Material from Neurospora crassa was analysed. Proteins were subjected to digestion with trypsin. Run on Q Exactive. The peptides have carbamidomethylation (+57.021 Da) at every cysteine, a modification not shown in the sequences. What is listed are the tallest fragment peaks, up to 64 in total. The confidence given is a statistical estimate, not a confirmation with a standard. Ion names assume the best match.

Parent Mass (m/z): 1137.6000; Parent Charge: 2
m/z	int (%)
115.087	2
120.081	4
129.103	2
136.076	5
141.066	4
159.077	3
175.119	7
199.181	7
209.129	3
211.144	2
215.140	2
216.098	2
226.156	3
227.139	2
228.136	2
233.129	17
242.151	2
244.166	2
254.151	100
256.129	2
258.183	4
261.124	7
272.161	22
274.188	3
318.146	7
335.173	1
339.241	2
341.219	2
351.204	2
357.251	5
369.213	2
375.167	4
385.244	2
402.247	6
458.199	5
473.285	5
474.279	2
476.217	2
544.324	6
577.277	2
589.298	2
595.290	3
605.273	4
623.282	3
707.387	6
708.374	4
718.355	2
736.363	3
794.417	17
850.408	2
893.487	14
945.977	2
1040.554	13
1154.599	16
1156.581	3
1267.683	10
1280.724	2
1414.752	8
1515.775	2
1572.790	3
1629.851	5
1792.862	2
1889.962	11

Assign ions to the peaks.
{"175.119": "y1", "274.188": "y2", "402.247": "y4", "473.285": "y5", "544.324": "y6", "707.387": "y7", "794.417": "y8", "893.487": "y9", "1040.554": "y10", "1154.599": "y11", "1267.683": "y12", "1414.752": "y13", "1629.851": "y16", "1889.962": "y18", "159.077": "b2", "272.161": "b3", "385.244": "b4", "141.066": "b2-H2O", "254.151": "b3-H2O", "244.166": "a3", "357.251": "a4", "211.144": "internal IP", "215.140": "internal TL", "216.098": "internal GGT", "228.136": "internal LN", "233.129": "internal PY-CO", "261.124": "internal PY", "318.146": "internal PYG", "375.167": "internal PYGG", "476.217": "internal PYGGT", "623.282": "internal PYGGTF", "120.081": "imm F", "136.076": "imm Y"}

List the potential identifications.
GTLIPYGGTFLNFVSYAAGAVR [0.99]

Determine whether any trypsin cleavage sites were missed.
Count: 0.

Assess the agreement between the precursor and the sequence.
The calculated m/z comes out at 1137.5995, for an error of +0.4 ppm.

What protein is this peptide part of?
Transketolase (NCU01328, F5HDV2), residues 433 to 454.